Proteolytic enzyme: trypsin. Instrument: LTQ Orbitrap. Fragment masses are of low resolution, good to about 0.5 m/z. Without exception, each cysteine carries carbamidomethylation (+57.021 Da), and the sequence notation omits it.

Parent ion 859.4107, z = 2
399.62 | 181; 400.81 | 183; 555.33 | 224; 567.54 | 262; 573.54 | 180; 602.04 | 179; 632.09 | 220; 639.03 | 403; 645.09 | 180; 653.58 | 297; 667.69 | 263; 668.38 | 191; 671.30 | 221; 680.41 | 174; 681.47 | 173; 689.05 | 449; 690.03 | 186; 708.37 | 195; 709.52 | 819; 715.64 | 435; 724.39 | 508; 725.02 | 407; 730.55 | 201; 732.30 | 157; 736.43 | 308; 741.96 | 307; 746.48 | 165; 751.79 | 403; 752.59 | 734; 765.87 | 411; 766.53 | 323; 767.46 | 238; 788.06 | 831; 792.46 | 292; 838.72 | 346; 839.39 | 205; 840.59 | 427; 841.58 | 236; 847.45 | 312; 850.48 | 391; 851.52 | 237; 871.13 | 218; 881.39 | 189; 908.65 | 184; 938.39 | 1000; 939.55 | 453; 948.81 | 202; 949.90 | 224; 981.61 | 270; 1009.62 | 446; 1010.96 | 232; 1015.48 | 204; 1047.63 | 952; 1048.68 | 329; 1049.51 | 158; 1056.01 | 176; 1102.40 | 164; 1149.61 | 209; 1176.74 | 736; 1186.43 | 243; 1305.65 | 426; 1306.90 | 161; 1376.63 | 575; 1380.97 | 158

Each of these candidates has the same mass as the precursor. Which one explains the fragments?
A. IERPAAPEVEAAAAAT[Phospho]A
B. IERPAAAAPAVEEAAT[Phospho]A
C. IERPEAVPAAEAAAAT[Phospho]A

Final answer: B, IERPAAAAPAVEEAAT[Phospho]A. Ion types: b and y; matched: 8 for A, 15 for B and 7 for C.

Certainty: 0.99
What each peak is:
* 567.54 = b5
* 653.58 = b13++
* 671.30 = y6
* 689.05 = b14++
* 709.52 = b7
* 724.39 = b15++
* 765.87 = b16-H3PO4++
* 850.48 = precursor-H2O++
* 938.39 = y9
* 939.55 = y9 isotope
* 1009.62 = y10
* 1047.63 = b11
* 1048.68 = b11 isotope
* 1176.74 = b12
* 1305.65 = b13
* 1376.63 = b14